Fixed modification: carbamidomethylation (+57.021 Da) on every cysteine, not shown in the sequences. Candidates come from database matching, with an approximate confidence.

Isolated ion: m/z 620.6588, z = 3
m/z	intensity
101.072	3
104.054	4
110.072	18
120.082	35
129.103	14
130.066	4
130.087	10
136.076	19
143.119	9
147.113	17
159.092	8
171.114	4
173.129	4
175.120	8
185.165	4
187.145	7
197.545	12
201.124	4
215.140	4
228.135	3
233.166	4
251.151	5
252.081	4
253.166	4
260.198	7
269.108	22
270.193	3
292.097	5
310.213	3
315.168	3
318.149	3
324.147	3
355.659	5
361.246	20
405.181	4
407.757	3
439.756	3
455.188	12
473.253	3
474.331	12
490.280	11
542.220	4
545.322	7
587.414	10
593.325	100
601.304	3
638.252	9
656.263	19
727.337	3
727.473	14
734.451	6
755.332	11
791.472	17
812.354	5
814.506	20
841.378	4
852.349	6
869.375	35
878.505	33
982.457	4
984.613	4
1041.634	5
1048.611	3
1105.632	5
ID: MHWSNVGGLSGM(+15.99)ILTLK
Chance of being right: 99%
Runners-up: nothing close
Precursor mass error: +6.0 ppm
Bond coverage: 15 of 16
Protein match: Zinc phosphodiesterase ELAC protein 2 (ELAC2, Q9BQ52)
Organism: Homo sapiens
Measured neutral mass: 1858.955 Da
Order not fixed by the main ion series: M1-H2
Assignments:
101.072	3	?
104.054	4	imm M
110.072	18	imm H
120.082	35	?
129.103	14	y1-18
130.066	4	?
130.087	10	y1-17
136.076	19	?
143.119	9	int. GL-28
147.113	17	y1
159.092	8	imm W
171.114	4	int. GL
173.129	4	int. LS-28
175.120	8	?
185.165	4	?
187.145	7	int. LT-28
197.545	12	?
201.124	4	int. LS
215.140	4	int. LT
228.135	3	int. GGL
233.166	4	?
251.151	5	?
252.081	4	?
253.166	4	?
260.198	7	y2
269.108	22	b2
270.193	3	?
292.097	5	int. SGM(+15.99)
310.213	3	?
315.168	3	int. GGLS
318.149	3	int. GM(+15.99)I
324.147	3	int. HW
355.659	5	?
361.246	20	y3
405.181	4	int. LSGM(+15.99)
407.757	3	y8-64(2+)
439.756	3	y8(2+)
455.188	12	b3
473.253	3	?
474.331	12	y4
490.280	11	?
542.220	4	b4
545.322	7	?
587.414	10	y5
593.325	100	?
601.304	3	?
638.252	9	b5-18
656.263	19	b5
727.337	3	a6
727.473	14	y7-64
734.451	6	y6
755.332	11	b6
791.472	17	y7
812.354	5	b7
814.506	20	y8-64
841.378	4	a8
852.349	6	b8-17
869.375	35	b8
878.505	33	y8
982.457	4	b9
984.613	4	y10-64
1041.634	5	y11-64
1048.611	3	y10
1105.632	5	y11

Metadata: The sample was obtained from Homo sapiens. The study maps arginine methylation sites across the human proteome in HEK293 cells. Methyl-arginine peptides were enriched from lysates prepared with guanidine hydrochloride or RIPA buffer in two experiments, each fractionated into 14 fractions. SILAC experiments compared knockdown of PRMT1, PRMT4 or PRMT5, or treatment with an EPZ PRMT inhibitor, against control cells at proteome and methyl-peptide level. Recorded for this sample: strain: HEK293; material: cells; fraction: 13. Digestion of the proteins employed trypsin. Fragmented by HCD.